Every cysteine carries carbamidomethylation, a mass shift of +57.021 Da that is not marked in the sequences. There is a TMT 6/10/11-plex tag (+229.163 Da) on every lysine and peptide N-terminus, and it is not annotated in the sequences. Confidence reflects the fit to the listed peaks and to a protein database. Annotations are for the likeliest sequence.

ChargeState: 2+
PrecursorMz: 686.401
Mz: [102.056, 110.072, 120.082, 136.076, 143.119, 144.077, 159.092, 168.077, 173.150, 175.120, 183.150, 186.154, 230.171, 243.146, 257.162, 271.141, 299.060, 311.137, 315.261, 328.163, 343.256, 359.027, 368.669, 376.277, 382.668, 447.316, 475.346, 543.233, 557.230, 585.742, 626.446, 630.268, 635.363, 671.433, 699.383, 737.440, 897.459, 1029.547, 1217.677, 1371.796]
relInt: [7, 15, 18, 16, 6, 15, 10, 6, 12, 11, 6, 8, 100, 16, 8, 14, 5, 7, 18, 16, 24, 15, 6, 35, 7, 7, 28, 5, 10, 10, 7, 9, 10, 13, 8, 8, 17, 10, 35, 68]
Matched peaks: 230.171 whole tag, 1371.796 precursor, 376.277 y1, 475.346 y2, 343.256 b1, 315.261 a1, 120.082 imm(F), 897.459 b5, 136.076 imm(Y), 1029.547 y6, 635.363 b3, 737.440 y4, 102.056 imm(E)
Likeliest peptide: IYEFDVK
Match confidence: 95%
Modified residues: only the fixed ones
Explained intensity: 56%
Bonds covered: 4 of 6
From protein: Fumarate hydratase class I (fumA, Q0K8Q6)
Taxon: Cupriavidus necator
Stretches of unproven order: Y2-E3, F4-D5

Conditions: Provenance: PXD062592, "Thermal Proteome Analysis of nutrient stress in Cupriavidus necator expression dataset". Material from Cupriavidus necator H16 was analysed. Experimental condition: strain: H16; material: cells. Protease for the digest: trypsin. Mass spectrometer: Q Exactive. Peaks come from MaxQuant's processed lists, in which most multiply charged fragments are given as 1+.